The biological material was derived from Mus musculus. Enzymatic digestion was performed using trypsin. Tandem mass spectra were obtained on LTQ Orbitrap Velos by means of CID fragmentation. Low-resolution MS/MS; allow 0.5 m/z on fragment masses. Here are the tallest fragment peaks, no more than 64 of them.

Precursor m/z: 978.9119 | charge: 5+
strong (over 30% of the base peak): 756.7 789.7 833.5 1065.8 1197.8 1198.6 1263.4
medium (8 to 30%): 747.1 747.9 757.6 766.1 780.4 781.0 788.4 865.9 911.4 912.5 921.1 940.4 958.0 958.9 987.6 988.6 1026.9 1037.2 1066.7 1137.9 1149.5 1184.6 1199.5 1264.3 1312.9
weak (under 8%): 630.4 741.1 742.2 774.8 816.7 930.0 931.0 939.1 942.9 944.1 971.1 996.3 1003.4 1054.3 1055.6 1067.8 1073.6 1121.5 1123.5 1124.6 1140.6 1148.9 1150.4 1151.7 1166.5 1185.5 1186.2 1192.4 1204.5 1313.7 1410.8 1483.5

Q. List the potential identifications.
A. [TMT6plex]-VNTEDK[TMT6plex]NSALTVQDVGHVMPGGMMC[Nethylmaleimide]IVK[TMT6plex]PDGLPQLC[Nethylmaleimide]R, near certain

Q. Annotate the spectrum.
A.
911.4 y7
1123.5 y9 +PD
1197.8 y18²⁺
1263.4 y19²⁺ +M
1312.9 y20²⁺ +V
940.4 y22³⁺ +GH
788.4 b5
630.4 b7²⁺ +K[TMT6plex]N
766.1 b10²⁺ +SAL
816.7 b11²⁺ +T
987.6 b14²⁺ +VQD
1037.2 b15²⁺ +V
1065.8 b16²⁺ +G
789.7 b18³⁺ +HV
833.5 b19³⁺ +M
1137.9 b27³⁺
865.9 b12²⁺ or b20³⁺
912.5 y7 M+1
1124.6 y9 M+1

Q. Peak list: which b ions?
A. b5, b7, b10, b11, b14, b15, b16, b18, b19 and b27.

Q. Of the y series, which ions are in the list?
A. y7, y9, y18, y19, y20 and y22.